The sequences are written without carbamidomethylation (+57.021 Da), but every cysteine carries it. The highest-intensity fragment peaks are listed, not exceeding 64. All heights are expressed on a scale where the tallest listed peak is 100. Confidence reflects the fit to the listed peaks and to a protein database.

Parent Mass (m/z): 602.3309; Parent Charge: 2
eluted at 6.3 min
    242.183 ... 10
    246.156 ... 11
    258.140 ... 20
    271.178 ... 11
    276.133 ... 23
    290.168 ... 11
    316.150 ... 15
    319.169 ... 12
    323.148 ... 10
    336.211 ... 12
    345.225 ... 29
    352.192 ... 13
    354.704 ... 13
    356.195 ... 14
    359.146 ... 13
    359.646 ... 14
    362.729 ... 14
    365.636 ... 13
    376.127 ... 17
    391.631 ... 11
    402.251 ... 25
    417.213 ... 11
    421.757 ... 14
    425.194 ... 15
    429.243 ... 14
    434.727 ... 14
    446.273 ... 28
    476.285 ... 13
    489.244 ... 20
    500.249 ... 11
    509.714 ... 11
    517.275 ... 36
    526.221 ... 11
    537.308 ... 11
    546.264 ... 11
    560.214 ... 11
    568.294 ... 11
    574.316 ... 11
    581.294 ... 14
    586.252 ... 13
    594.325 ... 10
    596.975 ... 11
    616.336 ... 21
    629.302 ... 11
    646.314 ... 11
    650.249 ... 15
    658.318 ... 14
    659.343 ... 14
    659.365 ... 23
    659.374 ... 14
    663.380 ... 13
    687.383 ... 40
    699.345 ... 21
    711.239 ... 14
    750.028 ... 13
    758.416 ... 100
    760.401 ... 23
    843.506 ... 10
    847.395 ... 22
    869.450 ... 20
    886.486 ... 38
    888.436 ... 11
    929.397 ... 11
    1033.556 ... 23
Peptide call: AVFQAAVDINR
Confidence in the match: near certain, 99%
Precursor error: +5.4 ppm; Bond coverage: 7 of 10; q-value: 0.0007; Observed mass: 1202.647 Da
Annotated peaks:
mz,ion
402.251,y3
434.727,y8-H2O^2+
500.249,b5-NH3
517.275,b5
616.336,y5
687.383,b7
758.416,y7
869.450,y8-NH3
886.486,y8
1033.556,y9

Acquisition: The sample under study is from Acetivibrio thermocellus DSM 2360. Sample details: strain: DSM 2360; material: secretome; medium: MTC medium with cellobiose. Peptides were generated by digestion with trypsin. Tandem mass spectra were obtained on timsTOF HT.